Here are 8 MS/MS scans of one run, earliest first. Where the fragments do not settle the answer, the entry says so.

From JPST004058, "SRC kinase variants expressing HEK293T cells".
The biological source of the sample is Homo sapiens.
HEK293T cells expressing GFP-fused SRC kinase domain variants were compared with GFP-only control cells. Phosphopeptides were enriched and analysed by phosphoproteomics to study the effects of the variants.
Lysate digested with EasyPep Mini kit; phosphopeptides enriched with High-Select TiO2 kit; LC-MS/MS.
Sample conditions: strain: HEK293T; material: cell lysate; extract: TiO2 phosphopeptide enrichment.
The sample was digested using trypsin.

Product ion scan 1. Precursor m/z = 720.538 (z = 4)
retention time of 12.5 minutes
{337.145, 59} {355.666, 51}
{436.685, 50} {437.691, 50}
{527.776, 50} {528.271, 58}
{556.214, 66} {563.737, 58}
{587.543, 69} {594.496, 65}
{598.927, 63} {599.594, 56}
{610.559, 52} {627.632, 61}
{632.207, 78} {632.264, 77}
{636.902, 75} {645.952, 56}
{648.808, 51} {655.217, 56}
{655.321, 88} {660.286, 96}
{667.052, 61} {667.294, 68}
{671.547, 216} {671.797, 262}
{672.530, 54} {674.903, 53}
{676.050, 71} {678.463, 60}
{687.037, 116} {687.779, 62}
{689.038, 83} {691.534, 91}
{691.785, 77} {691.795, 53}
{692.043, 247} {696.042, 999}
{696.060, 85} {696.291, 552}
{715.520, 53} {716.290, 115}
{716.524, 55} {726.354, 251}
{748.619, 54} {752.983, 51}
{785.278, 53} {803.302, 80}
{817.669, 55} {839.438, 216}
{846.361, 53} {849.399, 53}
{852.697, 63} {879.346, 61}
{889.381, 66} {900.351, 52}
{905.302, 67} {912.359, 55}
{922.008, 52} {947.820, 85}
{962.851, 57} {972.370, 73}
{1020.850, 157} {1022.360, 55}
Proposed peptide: KSDGAC(cam)DS(ph)PSS(ph)DKENSSQIAQDHQK
Chance of being right: 0.25
Other contenders: KSDGAC(cam)DS(ph)PS(ph)SDKENSSQIAQDHQK, 0.20; KSDGAC(cam)DS(ph)PSSDKENS(ph)SQIAQDHQK, 0.15; KSDGAC(cam)DS(ph)PSSDKENSS(ph)QIAQDHQK, 0.10
The site of the modification is ambiguous.
Neutral mass: 2878.123 Da
Peak identities, taking the likeliest candidate: 598.93 [y15+++], 655.32 [y5+], 660.29 [y17+++], 696.04 [parent-H3PO4++++], 696.29 [parent-H3PO4++++ isotope], 726.35 [y6+], 803.30 [b8-H3PO4+], 839.44 [y7+], 889.38 [y15-NH3++], 900.35 [b9-H3PO4+], 947.82 [b17-H2O++], 1020.85 [b18++]

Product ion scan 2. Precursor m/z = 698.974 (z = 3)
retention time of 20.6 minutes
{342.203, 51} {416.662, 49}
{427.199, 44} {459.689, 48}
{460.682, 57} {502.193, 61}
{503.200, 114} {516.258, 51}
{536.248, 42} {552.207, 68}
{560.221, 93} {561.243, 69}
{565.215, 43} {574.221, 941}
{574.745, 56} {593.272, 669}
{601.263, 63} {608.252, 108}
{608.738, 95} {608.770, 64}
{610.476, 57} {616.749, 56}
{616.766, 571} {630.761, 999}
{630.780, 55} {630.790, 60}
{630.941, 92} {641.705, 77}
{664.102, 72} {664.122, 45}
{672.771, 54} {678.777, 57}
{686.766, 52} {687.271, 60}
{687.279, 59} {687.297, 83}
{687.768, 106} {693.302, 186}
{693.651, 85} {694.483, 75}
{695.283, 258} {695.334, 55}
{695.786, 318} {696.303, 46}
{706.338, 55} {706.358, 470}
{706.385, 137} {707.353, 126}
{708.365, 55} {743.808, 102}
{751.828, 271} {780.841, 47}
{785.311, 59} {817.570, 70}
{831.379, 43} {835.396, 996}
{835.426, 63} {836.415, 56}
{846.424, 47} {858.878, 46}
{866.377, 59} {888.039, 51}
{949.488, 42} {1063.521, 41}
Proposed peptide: TGVHHY(ph)SGNNIELGTAC(cam)GK
Chance of being right: 0.85
Other contenders: none found
Calculated monoisotopic mass: 2093.8990 Da; Explained intensity: 58%; Species: Homo sapiens; Neutral mass: 2093.900 Da
Peak identities: 536.25 [y5+], 565.22 [b10-H2O++], 574.22 [b10++], 593.27 [y6+], 630.76 [b11++], 686.77 [b12-NH3++], 687.27 [b12-NH3++ isotope], 693.30 [parent-NH3+++], 695.28 [b12++], 695.79 [b12++ isotope], 706.36 [y7+], 751.83 [b13++], 835.40 [y8+], 866.38 [b16++]

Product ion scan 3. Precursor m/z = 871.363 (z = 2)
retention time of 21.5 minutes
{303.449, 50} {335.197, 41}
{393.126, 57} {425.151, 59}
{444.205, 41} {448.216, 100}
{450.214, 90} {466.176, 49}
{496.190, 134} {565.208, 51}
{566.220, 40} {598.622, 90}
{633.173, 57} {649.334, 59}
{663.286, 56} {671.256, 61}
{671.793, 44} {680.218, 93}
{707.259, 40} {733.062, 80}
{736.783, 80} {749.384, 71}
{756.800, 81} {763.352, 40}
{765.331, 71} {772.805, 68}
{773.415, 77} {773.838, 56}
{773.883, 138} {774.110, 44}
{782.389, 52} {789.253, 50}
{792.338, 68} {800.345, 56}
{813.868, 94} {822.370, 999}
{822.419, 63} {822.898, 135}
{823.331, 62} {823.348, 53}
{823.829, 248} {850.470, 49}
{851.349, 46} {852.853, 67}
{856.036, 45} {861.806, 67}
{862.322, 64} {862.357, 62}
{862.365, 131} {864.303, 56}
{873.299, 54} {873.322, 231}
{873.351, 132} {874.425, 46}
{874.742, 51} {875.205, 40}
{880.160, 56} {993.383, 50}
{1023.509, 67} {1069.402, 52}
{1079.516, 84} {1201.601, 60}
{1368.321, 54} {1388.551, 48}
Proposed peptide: S(ph)RTAS(ph)GSSVTSLDGTR
Chance of being right: 0.50
Other contenders: SRT(ph)AS(ph)GSSVTSLDGTR, 0.10; S(ph)RTASGSS(ph)VTSLDGTR, 0.05; S(ph)RTASGS(ph)SVTSLDGTR, 0.05
The site of the modification is ambiguous.
Neutral mass: 1740.711 Da
Peak identities, taking the likeliest candidate: 425.15 [b3+], 448.22 [y4+], 496.19 [b4+], 565.21 [b5-H3PO4+], 749.38 [y7+], 822.37 [parent-H3PO4++], 862.36 [parent-H2O++], 1079.52 [y11+]

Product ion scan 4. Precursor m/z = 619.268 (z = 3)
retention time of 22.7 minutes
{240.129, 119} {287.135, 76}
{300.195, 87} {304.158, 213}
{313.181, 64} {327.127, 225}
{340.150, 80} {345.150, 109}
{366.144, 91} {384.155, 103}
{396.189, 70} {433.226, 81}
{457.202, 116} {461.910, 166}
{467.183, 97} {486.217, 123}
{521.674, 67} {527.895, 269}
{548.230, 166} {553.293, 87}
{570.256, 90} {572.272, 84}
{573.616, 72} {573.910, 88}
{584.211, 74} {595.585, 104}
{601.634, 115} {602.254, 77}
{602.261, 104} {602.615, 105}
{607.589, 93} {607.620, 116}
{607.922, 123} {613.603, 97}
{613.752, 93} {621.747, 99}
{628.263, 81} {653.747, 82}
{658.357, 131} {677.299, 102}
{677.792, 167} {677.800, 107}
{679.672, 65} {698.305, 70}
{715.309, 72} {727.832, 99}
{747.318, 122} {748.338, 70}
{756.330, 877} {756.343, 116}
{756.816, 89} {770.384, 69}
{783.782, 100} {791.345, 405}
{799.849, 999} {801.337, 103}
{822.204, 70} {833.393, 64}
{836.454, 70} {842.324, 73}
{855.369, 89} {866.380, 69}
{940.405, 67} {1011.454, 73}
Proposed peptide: EQSGTIY(ph)LQHADEER
Chance of being right: 0.90
Other contenders: none found
Calculated monoisotopic mass: 1854.7785 Da; Explained intensity: 45%; Species: Homo sapiens; Neutral mass: 1854.782 Da
Peak identities: 287.14 [y2-NH3+], 304.16 [y2+], 327.13 [b3-H2O+], 384.16 [b4-H2O+], 548.23 [y4+], 602.25 [y5-NH3+], 613.60 [parent-NH3+++], 677.30 [y10++], 677.80 [y10++ isotope], 727.83 [y11++], 747.32 [y12-H2O++], 756.33 [y6+], 791.35 [y13-NH3++], 799.85 [y13++], 855.37 [y14-NH3++], 866.38 [y7-H2O+]

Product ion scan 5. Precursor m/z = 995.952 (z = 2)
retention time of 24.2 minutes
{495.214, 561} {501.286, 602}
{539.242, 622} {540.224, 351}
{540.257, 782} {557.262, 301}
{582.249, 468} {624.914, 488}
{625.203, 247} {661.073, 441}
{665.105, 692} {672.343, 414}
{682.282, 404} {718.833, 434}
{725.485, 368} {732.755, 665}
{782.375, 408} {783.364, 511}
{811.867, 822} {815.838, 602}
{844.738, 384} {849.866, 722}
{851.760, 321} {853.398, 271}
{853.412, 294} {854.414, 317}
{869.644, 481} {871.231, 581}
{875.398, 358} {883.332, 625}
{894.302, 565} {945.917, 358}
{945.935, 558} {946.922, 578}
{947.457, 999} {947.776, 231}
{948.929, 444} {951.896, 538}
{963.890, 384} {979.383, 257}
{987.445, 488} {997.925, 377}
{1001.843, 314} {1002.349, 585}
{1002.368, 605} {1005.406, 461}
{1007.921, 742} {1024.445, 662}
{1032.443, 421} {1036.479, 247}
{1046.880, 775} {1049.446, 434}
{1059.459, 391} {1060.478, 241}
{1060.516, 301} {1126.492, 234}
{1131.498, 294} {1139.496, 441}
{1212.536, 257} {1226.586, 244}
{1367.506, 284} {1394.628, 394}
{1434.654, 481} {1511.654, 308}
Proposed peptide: (pyro)-QGSITSPQANEQS(ph)VTPQR
Chance of being right: 0.80
Other contenders: (pyro)-QGSITSPQANEQSVT(ph)PQR, 0.10
The site of the modification is ambiguous.
Species: Homo sapiens; Neutral mass: 1989.889 Da
Peak identities, taking the likeliest candidate: 501.29 [y4+], 539.24 [b6-H2O+], 557.26 [b6+], 782.38 [b8+], 811.87 [y14++], 853.40 [b9+], 987.45 [parent-NH3++], 1024.45 [y8+], 1434.65 [y12+]

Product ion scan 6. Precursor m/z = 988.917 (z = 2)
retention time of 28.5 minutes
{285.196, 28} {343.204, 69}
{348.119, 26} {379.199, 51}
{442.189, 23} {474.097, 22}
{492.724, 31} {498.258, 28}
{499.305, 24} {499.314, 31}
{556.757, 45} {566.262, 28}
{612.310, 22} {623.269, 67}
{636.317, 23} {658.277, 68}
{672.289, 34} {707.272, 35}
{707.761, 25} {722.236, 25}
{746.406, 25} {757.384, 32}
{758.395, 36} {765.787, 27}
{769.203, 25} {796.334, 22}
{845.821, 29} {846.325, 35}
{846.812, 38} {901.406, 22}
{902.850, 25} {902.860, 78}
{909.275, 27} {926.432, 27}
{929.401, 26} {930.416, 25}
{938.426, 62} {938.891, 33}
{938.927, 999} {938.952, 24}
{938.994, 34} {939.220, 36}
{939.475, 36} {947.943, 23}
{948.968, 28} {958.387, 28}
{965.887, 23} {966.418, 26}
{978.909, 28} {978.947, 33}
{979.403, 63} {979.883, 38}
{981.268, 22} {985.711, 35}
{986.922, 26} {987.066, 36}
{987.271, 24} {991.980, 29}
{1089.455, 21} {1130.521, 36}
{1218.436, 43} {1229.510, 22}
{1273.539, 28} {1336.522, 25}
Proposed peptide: IRGMSNC(cam)S(ph)MTPMTSAPR
Chance of being right: 0.25
Other contenders: IRGMSNC(cam)SMT(ph)PMTSAPR, 0.20; IRGMS(ph)NC(cam)SMTPMTSAPR, 0.15
The site of the modification is ambiguous.
Neutral mass: 1975.819 Da
Peak identities, taking the likeliest candidate: 343.20 [y3+], 707.76 [y12-H2O++], 765.79 [b13-NH3++], 845.82 [y15-NH3++], 846.33 [y15-NH3++ isotope], 1218.44 [b10+]

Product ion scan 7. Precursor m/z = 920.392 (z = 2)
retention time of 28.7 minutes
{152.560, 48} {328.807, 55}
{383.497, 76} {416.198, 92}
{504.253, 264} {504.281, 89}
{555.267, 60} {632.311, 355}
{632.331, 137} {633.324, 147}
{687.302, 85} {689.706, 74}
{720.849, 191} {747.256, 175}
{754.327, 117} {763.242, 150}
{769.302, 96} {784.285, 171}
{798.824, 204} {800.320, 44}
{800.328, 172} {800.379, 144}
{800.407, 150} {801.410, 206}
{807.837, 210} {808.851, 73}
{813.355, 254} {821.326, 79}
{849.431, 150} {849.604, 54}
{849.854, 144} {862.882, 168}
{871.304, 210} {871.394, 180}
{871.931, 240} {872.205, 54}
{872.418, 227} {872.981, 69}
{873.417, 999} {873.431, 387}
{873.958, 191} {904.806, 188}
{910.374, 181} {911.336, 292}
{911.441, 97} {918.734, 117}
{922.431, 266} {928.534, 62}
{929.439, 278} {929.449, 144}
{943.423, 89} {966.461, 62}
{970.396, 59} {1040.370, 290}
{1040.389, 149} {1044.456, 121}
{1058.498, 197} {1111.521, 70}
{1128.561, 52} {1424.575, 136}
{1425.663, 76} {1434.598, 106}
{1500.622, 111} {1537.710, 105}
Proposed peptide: AAC(cam)LES(ph)AQEPAGAWGNK
Chance of being right: 0.90
Other contenders: none found
Calculated monoisotopic mass: 1838.7659 Da; Explained intensity: 25%; Species: Homo sapiens; Neutral mass: 1838.769 Da
Peak identities: 416.20 [b4+], 504.25 [y4+], 632.31 [y6+], 800.38 [y15-H3PO4++], 800.41 [y8+], 813.36 [b8-H3PO4+], 871.39 [parent-H3PO4++], 911.34 [b8+], 911.44 [y9-H2O+], 929.45 [y9+], 1040.37 [b9+], 1111.52 [y11-NH3+], 1128.56 [y11+], 1424.58 [y13+]

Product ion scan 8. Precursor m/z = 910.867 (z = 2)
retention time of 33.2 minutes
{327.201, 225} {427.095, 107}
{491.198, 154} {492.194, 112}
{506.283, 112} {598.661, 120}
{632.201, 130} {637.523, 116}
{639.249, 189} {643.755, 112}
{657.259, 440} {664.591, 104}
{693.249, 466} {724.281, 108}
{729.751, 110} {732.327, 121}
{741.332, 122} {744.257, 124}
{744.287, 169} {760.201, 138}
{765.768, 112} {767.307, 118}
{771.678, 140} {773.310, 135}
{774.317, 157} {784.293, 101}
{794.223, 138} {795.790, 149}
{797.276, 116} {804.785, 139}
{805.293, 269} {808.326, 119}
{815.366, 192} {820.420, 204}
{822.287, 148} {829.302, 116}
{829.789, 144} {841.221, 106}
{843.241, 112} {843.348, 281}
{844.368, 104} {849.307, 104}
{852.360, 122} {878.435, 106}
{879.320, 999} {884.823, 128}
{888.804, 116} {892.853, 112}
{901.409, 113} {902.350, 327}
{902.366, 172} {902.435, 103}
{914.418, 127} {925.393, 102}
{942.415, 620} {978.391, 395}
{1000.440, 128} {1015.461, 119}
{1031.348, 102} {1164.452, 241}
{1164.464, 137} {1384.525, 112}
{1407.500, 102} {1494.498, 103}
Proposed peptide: VLNSY(ph)WVGEDSTY(ph)K
Chance of being right: 0.99
Other contenders: none found
Calculated monoisotopic mass: 1819.7107 Da; Explained intensity: 49%; Species: Homo sapiens; Neutral mass: 1819.719 Da
Peak identities: 327.20 [b3+], 491.20 [y3+], 639.25 [b5-H2O+], 657.26 [b5+], 693.25 [y5+], 795.79 [y12-H2O++], 804.79 [y12++], 805.29 [y12++ isotope], 822.29 [y6+], 843.35 [b6+], 879.32 [y7+], 902.35 [parent-NH3++], 914.42 [a7+], 925.39 [b7-NH3+], 942.42 [b7+], 978.39 [y8+], 1164.46 [y9+], 1407.50 [y10+], 1494.50 [y11+]